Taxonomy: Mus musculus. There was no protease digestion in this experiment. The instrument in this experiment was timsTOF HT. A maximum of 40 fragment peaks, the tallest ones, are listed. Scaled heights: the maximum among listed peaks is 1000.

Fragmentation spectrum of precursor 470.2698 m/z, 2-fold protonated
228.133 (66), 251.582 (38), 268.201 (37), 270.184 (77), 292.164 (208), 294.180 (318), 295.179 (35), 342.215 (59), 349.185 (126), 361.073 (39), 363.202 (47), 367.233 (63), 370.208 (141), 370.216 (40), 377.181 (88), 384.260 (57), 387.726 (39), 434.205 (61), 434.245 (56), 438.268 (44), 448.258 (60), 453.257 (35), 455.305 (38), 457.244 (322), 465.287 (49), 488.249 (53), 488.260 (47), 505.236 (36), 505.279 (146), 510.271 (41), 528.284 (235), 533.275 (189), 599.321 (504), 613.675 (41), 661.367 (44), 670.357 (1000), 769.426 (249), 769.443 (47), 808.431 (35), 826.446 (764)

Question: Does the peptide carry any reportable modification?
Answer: No modifications to list.

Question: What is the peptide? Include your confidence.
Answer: LGVAAAYKF (0.99)

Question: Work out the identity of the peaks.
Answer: {"int GVA": 228.13, "b3": 270.18, "int YK": 292.16, "y2": 294.18, "int AYK": 363.20, "int AAAY": 377.18, "b8++": 387.73, "y3": 457.24, "b6-H2O": 465.29, "y4-H2O": 510.27, "y4": 528.28, "y5": 599.32, "y6": 670.36, "y7": 769.43, "y8": 826.45}

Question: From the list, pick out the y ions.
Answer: y2, y3, y4, y5, y6, y7 and y8.

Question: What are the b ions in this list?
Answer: b3 and b8.

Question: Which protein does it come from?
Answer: Cytochrome c oxidase subunit 6C (Cox6c, Q9CPQ1), residues 32 to 40.

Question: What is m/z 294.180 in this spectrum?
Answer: The ion y2 accounts for m/z 294.180: the last 2 residues (KF), charge 1+.